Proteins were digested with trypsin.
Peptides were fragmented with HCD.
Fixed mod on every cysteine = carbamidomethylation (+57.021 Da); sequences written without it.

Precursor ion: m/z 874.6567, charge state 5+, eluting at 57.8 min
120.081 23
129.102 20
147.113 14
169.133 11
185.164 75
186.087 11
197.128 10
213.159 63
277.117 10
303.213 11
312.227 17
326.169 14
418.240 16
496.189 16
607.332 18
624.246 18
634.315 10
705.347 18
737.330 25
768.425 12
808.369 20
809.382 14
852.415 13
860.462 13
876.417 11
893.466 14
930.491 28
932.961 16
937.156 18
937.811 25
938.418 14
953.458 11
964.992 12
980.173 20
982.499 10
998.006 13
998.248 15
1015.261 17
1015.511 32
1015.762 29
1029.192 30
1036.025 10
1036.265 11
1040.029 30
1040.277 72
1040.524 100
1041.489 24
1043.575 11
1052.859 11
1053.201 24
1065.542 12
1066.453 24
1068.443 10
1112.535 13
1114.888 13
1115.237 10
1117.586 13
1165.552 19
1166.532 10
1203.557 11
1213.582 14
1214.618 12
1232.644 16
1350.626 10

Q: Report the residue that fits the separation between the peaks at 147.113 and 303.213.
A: Observed difference: 156.100. Matching residue: arginine (R). Residue mass: 156.101.

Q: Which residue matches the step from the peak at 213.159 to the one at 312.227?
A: With a residue mass of 99.068, valine (V) matches the gap of 99.068.

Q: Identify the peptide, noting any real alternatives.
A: IVVAMAKESVNAAFEMTLTEGSKLEKKLFYSTFATDDRK [99%]

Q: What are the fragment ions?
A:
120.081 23 Imm-F
129.102 20 y1-H2O
147.113 14 y1
169.133 11 n/a
185.164 75 a2
186.087 11 n/a
197.128 10 n/a
213.159 63 b2
277.117 10 n/a
303.213 11 y2
312.227 17 b3
326.169 14 n/a
418.240 16 y3
496.189 16 n/a
607.332 18 b12²⁺
624.246 18 n/a
634.315 10 y5
705.347 18 y6
737.330 25 n/a
768.425 12 n/a
808.369 20 n/a
809.382 14 n/a
852.415 13 y7
860.462 13 y14²⁺
876.417 11 n/a
893.466 14 y23³⁺
930.491 28 n/a
932.961 16 n/a
937.156 18 y24³⁺
937.811 25 n/a
938.418 14 n/a
953.458 11 y8
964.992 12 n/a
980.173 20 y25³⁺
982.499 10 n/a
998.006 13 n/a
998.248 15 n/a
1015.261 17 n/a
1015.511 32 n/a
1015.762 29 n/a
1029.192 30 y26³⁺
1036.025 10 n/a
1036.265 11 n/a
1040.029 30 n/a
1040.277 72 n/a
1040.524 100 n/a
1041.489 24 n/a
1043.575 11 n/a
1052.859 11 y27³⁺
1053.201 24 y27³⁺ 13C
1065.542 12 n/a
1066.453 24 n/a
1068.443 10 n/a
1112.535 13 n/a
1114.888 13 n/a
1115.237 10 n/a
1117.586 13 y19²⁺
1165.552 19 n/a
1166.532 10 n/a
1203.557 11 y10
1213.582 14 n/a
1214.618 12 n/a
1232.644 16 y21²⁺
1350.626 10 y11

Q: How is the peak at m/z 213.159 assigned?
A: Peak m/z 213.159 -> b2: the first 2 residues (IV), charge 1+.

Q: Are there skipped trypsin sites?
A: After K7, K23, K26, K27 and R38; 5 in total.